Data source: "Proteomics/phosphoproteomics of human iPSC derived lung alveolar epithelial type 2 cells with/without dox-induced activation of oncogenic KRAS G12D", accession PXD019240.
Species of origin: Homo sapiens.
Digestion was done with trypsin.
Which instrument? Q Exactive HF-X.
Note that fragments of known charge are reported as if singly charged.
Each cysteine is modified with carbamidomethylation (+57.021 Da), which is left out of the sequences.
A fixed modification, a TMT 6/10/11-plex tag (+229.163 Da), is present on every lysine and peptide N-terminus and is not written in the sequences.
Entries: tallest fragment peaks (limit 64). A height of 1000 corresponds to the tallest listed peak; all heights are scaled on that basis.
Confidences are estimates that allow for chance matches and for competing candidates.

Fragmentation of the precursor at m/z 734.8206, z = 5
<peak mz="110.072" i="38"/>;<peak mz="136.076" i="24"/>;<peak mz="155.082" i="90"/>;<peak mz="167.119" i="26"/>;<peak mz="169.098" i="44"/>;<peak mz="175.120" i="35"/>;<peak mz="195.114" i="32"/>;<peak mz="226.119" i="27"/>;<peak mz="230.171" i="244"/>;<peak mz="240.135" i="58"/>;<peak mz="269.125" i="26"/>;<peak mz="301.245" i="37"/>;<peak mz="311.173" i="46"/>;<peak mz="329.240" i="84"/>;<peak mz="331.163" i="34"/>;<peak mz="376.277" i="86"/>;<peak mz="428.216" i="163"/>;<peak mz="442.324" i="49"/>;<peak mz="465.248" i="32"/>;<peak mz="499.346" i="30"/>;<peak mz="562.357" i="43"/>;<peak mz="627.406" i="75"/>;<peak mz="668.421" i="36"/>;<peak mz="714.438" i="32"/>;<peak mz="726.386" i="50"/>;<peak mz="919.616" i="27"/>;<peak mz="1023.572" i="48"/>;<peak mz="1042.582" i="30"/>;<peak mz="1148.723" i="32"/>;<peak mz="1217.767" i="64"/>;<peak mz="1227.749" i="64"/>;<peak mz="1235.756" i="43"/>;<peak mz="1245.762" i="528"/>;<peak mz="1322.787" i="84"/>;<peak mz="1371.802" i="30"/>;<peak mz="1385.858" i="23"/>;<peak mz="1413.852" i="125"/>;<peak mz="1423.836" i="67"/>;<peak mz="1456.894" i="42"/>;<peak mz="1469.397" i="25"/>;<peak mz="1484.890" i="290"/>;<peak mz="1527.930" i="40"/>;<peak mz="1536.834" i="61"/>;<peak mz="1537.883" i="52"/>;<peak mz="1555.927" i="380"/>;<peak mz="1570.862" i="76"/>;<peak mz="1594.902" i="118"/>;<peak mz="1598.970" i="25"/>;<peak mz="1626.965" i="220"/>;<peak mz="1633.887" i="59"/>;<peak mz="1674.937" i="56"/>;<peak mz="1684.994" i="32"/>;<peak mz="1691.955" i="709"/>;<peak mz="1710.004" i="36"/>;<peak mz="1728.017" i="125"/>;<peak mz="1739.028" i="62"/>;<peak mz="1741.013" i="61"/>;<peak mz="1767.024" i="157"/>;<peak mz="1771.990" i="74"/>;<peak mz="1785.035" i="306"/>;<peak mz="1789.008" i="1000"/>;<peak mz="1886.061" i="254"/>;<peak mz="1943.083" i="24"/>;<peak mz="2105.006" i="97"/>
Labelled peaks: 376.277 is y1 +K | 562.357 is y2 +W | 919.616 is y3 +K | 1148.723 is y5 +TQ | 1235.756 is y6 +S | 1322.787 is y7 +S | 1423.836 is y8 +T | 1537.883 is y9 +N | 1594.902 is y10 +G | 1691.955 is y11 +P | 1789.008 is y12 +P | 1886.061 is y13 +P | 1943.083 is y14 +G | 329.240 is b1 +V | 442.324 is b2 +L | 499.346 is b3 +G | 627.406 is b4 +Q | 714.438 is b5 +S | 1245.762 is b8 +SSK | 1413.852 is b10 +PA | 1484.890 is b11 +A | 1555.927 is b12 +A | 1626.965 is b13 +A | 1728.017 is b14 +T | 1785.035 is b15 +G | 1674.937 is y11-NH3 | 1771.990 is y12-NH3 | 1227.749 is b8-H2O | 1710.004 is b14-H2O | 1767.024 is b15-H2O | 301.245 is a1 | 1217.767 is a8 | 1385.858 is a10 | 1456.894 is a11 | 1527.930 is a12 | 1598.970 is a13 | 155.082 is int GP | 167.119 is int PP-CO | 169.098 is int PA | 195.114 is int PP | 240.135 is int PAA | 269.125 is int PGN | 311.173 is int PAAA | 230.171 is intact tag
Peptide: VLGQSSSKPAAAATGPPPGNTSSTQKWK
How sure: high
Modified residues: only the fixed ones
Calculated monoisotopic mass: 3669.0661 Da
Explained intensity: 85%
Backbone bonds with an ion: 23 of 27
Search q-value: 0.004
Measured neutral mass: 3669.067 Da